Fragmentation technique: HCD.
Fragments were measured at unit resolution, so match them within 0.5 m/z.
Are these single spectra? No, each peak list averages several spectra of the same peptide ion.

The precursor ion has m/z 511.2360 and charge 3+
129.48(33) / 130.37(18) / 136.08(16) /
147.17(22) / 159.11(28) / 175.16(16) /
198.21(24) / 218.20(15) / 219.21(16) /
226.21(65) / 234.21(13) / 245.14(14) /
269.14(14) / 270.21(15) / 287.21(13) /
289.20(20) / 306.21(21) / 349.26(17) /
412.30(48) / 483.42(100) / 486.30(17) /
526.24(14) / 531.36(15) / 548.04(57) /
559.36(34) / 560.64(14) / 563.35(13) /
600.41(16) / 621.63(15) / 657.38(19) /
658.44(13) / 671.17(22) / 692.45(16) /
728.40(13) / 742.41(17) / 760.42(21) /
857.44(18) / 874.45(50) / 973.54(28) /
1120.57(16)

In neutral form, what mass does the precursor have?
The expression (m/z − 1.00728) × 3 evaluates to 1530.686 Da.

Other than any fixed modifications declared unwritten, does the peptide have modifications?
Yes, as follows: carbamidomethylation on C7.

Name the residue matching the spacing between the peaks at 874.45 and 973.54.
The spacing comes out at 99.09. That corresponds to valine (V), residue mass 99.07.

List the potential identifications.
{"PQWFVNC(cam)NHMAK": 0.99}

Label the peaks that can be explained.
  226.21 b2
  874.45 y7
  412.30 b3
  559.36 b4
  973.54 y8
  159.11 imm. W
  198.21 a2
  147.17 y1
  760.42 y6
  857.44 y7-NH3
  486.30 y4
  349.26 y3
  1120.57 y9
  600.41 y5
  175.16 y3^2
  531.36 a4
  218.20 y2
  560.64 y9^2

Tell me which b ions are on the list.
b2, b3 and b4.

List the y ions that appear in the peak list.
y1, y2, y3, y4, y5, y6, y7, y8 and y9.